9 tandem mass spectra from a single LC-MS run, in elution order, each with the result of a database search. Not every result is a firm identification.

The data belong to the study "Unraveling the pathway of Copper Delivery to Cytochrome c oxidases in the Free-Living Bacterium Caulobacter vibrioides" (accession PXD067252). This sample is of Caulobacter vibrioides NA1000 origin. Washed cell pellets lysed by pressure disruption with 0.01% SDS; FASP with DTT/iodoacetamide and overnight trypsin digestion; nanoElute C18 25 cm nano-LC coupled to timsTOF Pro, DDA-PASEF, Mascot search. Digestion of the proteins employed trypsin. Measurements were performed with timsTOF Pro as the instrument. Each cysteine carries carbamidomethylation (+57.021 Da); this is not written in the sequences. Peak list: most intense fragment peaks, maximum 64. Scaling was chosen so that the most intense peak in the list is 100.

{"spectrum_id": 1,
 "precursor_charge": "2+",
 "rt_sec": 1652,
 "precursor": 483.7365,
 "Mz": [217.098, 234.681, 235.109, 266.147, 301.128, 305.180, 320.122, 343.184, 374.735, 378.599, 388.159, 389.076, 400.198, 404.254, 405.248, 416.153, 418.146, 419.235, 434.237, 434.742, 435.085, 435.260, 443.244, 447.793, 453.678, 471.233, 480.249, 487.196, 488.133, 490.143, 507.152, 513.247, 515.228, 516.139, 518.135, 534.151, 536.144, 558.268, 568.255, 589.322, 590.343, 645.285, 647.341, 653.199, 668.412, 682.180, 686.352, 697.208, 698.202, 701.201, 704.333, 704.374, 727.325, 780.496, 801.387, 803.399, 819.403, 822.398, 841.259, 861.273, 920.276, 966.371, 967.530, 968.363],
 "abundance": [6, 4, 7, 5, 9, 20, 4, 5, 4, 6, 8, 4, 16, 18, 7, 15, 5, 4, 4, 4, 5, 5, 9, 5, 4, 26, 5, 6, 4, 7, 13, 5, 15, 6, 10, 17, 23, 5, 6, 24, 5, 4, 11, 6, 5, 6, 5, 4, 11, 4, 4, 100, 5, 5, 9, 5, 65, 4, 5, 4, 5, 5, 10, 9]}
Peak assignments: y3 = 305.180 | y4 = 404.254 | y6 = 647.341 | y7 = 704.374 | y8 = 819.403 | b3 = 320.122 | y7-H2O = 686.352 | y8-H2O = 801.387 | a2 = 235.109 | internal GGW = 301.128 | internal GGWV = 400.198 | internal DGGW = 416.153
Match: FDGGWVASK - confident
Molecular formula: C45H63N11O13
Mass error: -2.3 ppm
Peptide ends: one end was not made by the enzyme

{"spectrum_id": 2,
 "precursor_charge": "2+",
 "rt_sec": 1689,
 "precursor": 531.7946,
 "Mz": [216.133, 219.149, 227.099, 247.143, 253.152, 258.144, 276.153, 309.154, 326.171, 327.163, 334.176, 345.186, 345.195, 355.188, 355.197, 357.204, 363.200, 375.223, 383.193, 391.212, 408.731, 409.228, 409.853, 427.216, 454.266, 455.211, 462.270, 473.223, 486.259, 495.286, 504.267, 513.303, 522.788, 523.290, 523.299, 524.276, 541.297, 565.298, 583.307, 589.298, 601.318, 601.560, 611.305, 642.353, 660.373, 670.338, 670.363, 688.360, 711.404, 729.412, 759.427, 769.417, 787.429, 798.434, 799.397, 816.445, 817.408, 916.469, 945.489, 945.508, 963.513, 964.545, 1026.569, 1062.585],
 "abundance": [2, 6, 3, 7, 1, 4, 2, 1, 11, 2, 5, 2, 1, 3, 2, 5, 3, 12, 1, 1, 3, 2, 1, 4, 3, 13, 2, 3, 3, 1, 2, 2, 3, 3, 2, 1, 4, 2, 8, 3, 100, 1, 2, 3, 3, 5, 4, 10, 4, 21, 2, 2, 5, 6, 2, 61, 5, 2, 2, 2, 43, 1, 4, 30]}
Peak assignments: y2 = 276.153 | y3 = 375.223 | y4 = 504.267 | y5 = 601.318 | y6 = 729.412 | y7 = 816.445 | y7^2 = 408.731 | y8 = 963.513 | b2 = 247.143 | b3 = 334.176 | b4 = 462.270 | b6 = 688.360 | b7 = 787.429 | b8 = 916.469 | y2-H2O = 258.144 | y4-H2O = 486.259 | y5-H2O = 583.307 | y6-H2O = 711.404 | y7-H2O = 798.434 | y8-H2O = 945.508 | b6-H2O = 670.363 | b7-H2O = 769.417 | a2 = 219.149 | a6 = 660.373 | precursor-H2O^2 = 522.788 | precursor = 1062.585 | internal SK = 216.133 | internal PEV = 326.171 | internal KPE = 355.197 | internal FSK = 363.200 | internal KPEV = 454.266 | internal PEVE = 455.211 | precursor-H2O^2 13C = 523.290
Match: VFSKPEVEK - confident
Molecular formula: C49H79N11O15
Mass error: -1.0 ppm
Peptide ends: one end was not made by the enzyme

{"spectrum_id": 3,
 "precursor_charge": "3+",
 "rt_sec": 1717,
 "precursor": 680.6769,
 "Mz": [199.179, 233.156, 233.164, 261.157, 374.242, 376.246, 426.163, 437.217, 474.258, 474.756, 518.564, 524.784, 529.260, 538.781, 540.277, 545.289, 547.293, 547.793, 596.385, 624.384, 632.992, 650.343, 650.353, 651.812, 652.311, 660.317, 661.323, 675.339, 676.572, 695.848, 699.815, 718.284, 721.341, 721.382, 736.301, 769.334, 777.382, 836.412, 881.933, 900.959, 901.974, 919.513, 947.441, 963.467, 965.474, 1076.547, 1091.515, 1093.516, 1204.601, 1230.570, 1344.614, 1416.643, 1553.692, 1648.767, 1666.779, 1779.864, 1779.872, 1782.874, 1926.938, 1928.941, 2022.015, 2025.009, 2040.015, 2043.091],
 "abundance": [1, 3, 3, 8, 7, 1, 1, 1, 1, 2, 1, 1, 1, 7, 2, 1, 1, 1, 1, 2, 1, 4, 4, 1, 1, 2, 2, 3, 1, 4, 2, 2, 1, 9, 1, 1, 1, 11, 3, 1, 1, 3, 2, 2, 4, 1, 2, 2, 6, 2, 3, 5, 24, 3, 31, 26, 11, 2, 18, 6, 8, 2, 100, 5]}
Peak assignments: y6 = 650.343 | y7 = 721.382 | y8 = 836.412 | y10 = 1093.516 | y11 = 1230.570 | y13 = 1416.643 | y14 = 1553.692 | y15 = 1666.779 | y16 = 1779.864 | y17 = 1926.938 | b2 = 261.157 | b3 = 374.242 | b5 = 624.384 | b8^2 = 474.258 | b9 = 1076.547 | b9^2 = 538.781 | b10 = 1204.601 | b11^2 = 660.317 | b12^2 = 695.848 | y9-NH3 = 947.441 | y13-H2O^2 = 699.815 | y16-NH3^2 = 881.933 | b11-NH3^2 = 651.812 | b15-NH3 = 1648.767 | a2 = 233.164 | precursor = 2040.015 | internal LHAD = 437.217 | b11-NH3^2 13C = 652.311
Match: IFILHADHEQN[+0.9840]ASTSTVR - confident
Molecular formula: C88H138N26O30
Mass error: +0.8 ppm

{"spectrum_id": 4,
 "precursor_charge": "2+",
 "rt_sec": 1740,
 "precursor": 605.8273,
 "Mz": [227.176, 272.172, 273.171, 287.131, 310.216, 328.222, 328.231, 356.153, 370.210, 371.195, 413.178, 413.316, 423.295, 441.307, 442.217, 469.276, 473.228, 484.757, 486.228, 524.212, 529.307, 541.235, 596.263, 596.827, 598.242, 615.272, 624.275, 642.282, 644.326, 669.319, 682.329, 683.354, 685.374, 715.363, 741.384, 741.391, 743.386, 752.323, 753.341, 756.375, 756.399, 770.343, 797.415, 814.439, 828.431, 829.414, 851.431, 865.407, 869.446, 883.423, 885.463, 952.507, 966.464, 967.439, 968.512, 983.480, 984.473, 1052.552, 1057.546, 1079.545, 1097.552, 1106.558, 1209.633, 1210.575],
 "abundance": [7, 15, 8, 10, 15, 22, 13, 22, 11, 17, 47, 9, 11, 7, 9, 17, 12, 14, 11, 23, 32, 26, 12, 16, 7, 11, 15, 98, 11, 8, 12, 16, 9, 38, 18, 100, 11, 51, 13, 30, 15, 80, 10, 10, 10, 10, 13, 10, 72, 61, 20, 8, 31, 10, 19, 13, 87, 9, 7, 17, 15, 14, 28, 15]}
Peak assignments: y3 = 356.153 | y4 = 413.178 | y5 = 541.235 | y6 = 642.282 | y7 = 770.343 | y8 = 883.423 | y8^2 = 442.217 | y9 = 984.473 | y10 = 1097.552 | b2 = 227.176 | b3 = 328.222 | b4 = 441.307 | y5-NH3 = 524.212 | y6-H2O = 624.275 | y7-H2O = 752.323 | y8-H2O = 865.407 | y9-H2O = 966.464 | y9-NH3 = 967.439 | y10-H2O = 1079.545 | b3-H2O = 310.216 | b4-H2O = 423.295 | precursor-H2O^2 = 596.827
Match: LLTLQTQGAEH - confident
Molecular formula: C52H87N15O18
Mass error: +3.9 ppm
Peptide ends: one end was not made by the enzyme

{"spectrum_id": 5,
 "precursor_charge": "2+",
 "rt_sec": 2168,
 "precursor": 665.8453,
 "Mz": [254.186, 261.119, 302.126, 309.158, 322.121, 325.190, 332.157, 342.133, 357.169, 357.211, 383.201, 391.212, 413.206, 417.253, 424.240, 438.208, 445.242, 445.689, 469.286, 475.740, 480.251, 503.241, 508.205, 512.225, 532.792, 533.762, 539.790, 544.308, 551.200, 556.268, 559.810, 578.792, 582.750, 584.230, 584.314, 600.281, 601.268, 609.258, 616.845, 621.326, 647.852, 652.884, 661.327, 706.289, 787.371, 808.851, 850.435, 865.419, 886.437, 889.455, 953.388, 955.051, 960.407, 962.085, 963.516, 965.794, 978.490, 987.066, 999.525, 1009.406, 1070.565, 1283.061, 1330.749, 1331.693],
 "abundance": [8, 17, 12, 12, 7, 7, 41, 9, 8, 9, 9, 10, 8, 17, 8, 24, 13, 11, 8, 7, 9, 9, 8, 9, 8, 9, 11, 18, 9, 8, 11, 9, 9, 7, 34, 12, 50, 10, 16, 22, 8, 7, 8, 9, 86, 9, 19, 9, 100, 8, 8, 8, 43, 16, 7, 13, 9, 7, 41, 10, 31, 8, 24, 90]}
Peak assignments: y5 = 438.208 | y6 = 601.268 | y8 = 787.371 | y9 = 886.437 | y10 = 999.525 | y11 = 1070.565 | y12^2 = 584.314 | b2 = 261.119 | b3 = 332.157 | b4 = 445.242 | b5 = 544.308 | b12^2 = 621.326
Match: YPAIVSVYGGPHA - confident
Molecular formula: C63H91N15O17
Mass error: +3.2 ppm
Peptide ends: one end was not made by the enzyme

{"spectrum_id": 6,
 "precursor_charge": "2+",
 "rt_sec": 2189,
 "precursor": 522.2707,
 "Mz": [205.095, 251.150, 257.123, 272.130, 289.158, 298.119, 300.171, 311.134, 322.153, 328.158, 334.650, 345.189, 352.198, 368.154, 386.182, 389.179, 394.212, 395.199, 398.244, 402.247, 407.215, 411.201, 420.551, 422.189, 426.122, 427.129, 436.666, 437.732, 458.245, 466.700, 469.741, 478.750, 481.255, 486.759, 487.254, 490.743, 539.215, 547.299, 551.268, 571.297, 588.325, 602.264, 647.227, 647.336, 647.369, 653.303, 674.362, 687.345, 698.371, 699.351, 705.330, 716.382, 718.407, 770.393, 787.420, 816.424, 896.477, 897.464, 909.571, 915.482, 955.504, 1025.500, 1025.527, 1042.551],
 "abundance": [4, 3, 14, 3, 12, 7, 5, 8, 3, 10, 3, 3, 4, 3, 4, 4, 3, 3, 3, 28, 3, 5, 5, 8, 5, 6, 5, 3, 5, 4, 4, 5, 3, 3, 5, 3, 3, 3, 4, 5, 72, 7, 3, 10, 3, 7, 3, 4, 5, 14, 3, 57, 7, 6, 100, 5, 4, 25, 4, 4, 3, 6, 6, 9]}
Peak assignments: y2 = 289.158 | y3 = 402.247 | y4 = 588.325 | y5 = 716.382 | y6 = 787.420 | y6^2 = 394.212 | y7 = 915.482 | y7^2 = 458.245 | y8^2 = 486.759 | b3 = 257.123 | b4 = 328.158 | y2-NH3 = 272.130 | y4-NH3 = 571.297 | y5-NH3 = 699.351 | y6-NH3 = 770.393 | b4-NH3 = 311.134 | internal WL = 300.171 | internal AQW = 386.182
Match: AGQAQWLNR - confident
Molecular formula: C45H70N16O13
Mass error: -3.8 ppm
Peptide ends: one end was not made by the enzyme

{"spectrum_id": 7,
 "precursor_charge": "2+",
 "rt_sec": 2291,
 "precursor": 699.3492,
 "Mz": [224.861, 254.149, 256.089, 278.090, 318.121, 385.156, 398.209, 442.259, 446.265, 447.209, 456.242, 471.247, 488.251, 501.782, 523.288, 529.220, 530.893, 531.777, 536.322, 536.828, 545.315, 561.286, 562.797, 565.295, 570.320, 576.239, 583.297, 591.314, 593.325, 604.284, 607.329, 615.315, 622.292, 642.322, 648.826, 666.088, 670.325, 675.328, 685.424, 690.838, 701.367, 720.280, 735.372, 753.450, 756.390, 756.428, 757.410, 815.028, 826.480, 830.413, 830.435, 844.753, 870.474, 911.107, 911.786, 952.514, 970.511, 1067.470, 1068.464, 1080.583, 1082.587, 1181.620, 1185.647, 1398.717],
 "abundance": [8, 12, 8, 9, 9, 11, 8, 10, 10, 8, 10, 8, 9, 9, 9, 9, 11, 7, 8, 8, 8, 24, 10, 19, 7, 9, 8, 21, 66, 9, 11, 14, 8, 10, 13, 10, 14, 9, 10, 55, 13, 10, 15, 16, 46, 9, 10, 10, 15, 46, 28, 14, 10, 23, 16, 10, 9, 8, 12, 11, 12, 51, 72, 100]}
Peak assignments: y4 = 446.265 | y5 = 593.325 | y6 = 756.390 | y8 = 970.511 | y10 = 1181.620 | y10^2 = 591.314 | y11^2 = 648.826 | b5 = 529.220 | b6 = 642.322 | b9 = 1067.470 | y8-H2O = 952.514 | y9-H2O = 1080.583 | precursor-NH3^2 = 690.838
Match: TDT[-18.0106]QTLYFDLAK - possible or TDTQT[-18.0106]LYFDLAK - possible

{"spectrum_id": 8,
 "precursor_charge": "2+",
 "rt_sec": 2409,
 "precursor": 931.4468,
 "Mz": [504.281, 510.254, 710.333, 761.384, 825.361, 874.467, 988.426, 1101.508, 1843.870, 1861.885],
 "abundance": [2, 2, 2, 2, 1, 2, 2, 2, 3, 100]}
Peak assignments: y4 = 510.254 | y6 = 710.333 | y7 = 825.361 | y8 = 988.426 | y9 = 1101.508 | b4 = 504.281 | b6 = 761.384 | b7 = 874.467 | precursor = 1861.885
Match: KDIFQEIYDAEYAEK - probable
Molecular formula: C85H124N18O29
Mass error: +0.5 ppm
Peptide ends: one end was not made by the enzyme

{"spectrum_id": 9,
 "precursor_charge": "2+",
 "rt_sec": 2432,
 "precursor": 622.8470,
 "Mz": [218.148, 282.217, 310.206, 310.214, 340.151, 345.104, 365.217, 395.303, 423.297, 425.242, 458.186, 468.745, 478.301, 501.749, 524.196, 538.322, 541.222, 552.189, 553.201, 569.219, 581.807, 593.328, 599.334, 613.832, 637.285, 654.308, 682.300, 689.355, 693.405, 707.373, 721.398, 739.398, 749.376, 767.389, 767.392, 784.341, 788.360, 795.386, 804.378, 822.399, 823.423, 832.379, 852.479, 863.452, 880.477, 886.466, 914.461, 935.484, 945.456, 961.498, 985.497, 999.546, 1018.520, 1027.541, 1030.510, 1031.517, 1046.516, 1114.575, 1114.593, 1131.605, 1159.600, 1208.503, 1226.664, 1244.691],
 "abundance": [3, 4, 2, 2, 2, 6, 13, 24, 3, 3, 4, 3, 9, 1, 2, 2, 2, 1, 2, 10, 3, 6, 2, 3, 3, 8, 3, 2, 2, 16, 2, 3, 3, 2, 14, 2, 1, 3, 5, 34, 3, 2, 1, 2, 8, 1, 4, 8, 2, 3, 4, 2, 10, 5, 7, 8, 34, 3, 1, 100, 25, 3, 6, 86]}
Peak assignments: y2 = 218.148 | y3 = 365.217 | y4 = 478.301 | y5 = 593.328 | y6 = 707.373 | y7 = 822.399 | y8 = 935.484 | y9 = 1018.520 | y10 = 1131.605 | b3 = 310.214 | b4 = 423.297 | b5 = 538.322 | b7 = 767.392 | b8 = 880.477 | b9 = 1027.541 | y6-H2O = 689.355 | y10-NH3 = 1114.575 | b7-H2O = 749.376 | b8-NH3 = 863.452 | a3 = 282.217 | a4 = 395.303 | a7 = 739.398 | a8 = 852.479 | a9 = 999.546 | precursor = 1244.691 | internal DND = 345.104 | internal LT[-18.0106]LD = 425.242 | internal LDND = 458.186
Match: ILT[-18.0106]LDNDLFAK - probable
Molecular formula: C58H93N13O17
Mass error: -1.4 ppm